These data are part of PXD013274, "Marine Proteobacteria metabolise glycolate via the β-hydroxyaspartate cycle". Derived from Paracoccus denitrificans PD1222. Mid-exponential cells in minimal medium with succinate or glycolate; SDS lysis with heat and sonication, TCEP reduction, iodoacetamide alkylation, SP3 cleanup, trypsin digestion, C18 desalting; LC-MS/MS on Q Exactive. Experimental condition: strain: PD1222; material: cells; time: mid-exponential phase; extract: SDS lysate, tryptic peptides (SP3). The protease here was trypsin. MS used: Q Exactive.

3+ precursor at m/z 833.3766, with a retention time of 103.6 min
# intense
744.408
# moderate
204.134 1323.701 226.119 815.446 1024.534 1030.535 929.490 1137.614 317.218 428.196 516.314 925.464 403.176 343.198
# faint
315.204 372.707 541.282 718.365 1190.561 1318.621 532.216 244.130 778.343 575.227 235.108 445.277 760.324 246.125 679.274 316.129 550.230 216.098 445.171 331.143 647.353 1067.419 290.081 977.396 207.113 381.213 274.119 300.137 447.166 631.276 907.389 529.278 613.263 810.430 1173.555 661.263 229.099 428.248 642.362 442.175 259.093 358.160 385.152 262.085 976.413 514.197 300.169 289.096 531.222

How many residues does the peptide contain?
Peptide length = 22 residues.

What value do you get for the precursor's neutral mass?
Using (m/z − 1.00728) × 3, the mass is 2497.108 Da.

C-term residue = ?
Lysine [K].

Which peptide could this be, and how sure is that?
FSWEEVEC(cam)LGAC(cam)TNAPMAQIGK [almost certain, 99%]

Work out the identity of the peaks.
204.134	y2
207.113	a2
216.098	internal TN
229.099	internal PM
235.108	b2
246.125	internal SW-CO
259.093	internal EE
262.085	internal C(cam)T
274.119	internal SW
289.096	internal GAC(cam)
290.081	internal EC(cam)
300.137	internal APM
316.129	internal WE
317.218	y3
331.143	internal C(cam)LG
358.160	internal EEV
372.707	y7^2
403.176	b3-H2O
428.196	internal PMAQ
428.248	y4-NH3
445.171	internal WEE
445.277	y4
447.166	internal AC(cam)TN
516.314	y5
532.216	b4-H2O
541.282	internal PMAQI
550.230	b4
647.353	y6
661.263	b5-H2O
679.274	b5
744.408	y7
760.324	b6-H2O
778.343	b6
815.446	y8
907.389	b7
929.490	y9
1030.535	y10
1067.419	b8
1190.561	y11
1318.621	y13
Likely also present: ATAVWLVDNTTLSFK [z=2] - b3 244.130, b4 343.198, y3 381.213, b5 529.278, b6 642.362, y7 810.430, y8 925.464, y9 1024.534, y10 1137.614, y11 1323.701